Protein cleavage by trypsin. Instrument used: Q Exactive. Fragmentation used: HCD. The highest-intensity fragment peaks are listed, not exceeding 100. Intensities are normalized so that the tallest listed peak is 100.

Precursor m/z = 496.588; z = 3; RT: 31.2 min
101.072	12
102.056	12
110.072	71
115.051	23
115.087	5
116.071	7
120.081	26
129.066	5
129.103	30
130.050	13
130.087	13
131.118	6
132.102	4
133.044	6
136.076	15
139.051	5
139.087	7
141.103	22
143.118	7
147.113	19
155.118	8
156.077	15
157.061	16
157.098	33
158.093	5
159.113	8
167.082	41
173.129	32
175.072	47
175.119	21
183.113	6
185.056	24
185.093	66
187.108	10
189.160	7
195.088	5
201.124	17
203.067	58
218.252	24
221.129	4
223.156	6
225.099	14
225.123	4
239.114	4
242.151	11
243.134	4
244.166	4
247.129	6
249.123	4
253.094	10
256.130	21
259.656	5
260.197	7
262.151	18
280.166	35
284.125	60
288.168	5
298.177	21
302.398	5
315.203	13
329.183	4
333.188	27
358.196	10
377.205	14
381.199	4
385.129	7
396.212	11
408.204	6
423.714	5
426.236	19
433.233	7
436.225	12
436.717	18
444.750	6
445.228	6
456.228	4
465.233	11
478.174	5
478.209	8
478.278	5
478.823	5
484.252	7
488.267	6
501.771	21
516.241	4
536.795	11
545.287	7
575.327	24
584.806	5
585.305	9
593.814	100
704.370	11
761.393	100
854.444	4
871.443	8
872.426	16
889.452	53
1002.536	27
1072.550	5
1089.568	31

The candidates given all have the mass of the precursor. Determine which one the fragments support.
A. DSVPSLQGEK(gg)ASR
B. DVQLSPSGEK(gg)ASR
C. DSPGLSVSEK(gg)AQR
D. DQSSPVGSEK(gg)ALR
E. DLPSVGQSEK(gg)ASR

DSVPSLQGEK(gg)ASR, choice A. Matched b and y ions per candidate: 16 for A, 8 for B, 2 for C, 1 for D and 7 for E.

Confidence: 99%
Peak labels: 593.81: y10++, 761.39: y6+, 185.09: internal PS, 284.13: b3-H2O+, 203.07: b2+, 889.45: y7+, 175.07: a2+, 167.08: internal PS-H2O, 280.17: internal PSL-H2O, 157.10: internal PS-CO, 173.13: internal SL-CO, 1089.57: y9+, 333.19: y3+, 1002.54: y8+, 185.06: b2-H2O+, 575.33: y4+, 175.12: y1+, 298.18: internal PSL, 501.77: y8++, 426.24: internal PSLQ, 262.15: y2+, 436.72: y7-NH3++, 201.12: internal SL, 872.43: y7-NH3+, 101.07: immonium Q, 102.06: immonium E, 436.23: y7-H2O++, 396.21: y10+++, 242.15: internal LQ, 704.37: y5+, 187.11: internal SV, 585.31: y10-NH3++, 871.44: y7-H2O+, 159.11: internal SV-CO, 545.29: y9++, 445.23: y7++, 183.11: internal SL-H2O, 584.81: y10-H2O++, 1072.55: y9-NH3+, 158.09: y1-NH3+, 288.17: y4++, 381.20: y6++, 329.18: internal SLQ